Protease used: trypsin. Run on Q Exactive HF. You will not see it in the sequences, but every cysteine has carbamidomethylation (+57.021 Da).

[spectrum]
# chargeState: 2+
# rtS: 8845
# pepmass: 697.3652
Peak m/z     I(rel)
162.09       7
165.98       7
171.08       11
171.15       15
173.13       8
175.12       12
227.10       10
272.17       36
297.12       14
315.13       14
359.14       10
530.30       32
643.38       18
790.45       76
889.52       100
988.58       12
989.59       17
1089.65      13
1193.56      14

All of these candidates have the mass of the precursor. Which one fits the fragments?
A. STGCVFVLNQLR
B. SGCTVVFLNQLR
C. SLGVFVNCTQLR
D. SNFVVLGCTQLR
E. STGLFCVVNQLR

The answer is B, SGCTVVFLNQLR. Matched b and y fragment ions: 5 for A, 7 for B, 1 for C, 1 for D and 2 for E.

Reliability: very high
Peak labels:
y1+	175.12
y4+	530.30
y5+	643.38
y6+	790.45
y7+	889.52
y8+	988.58
y9+	1089.65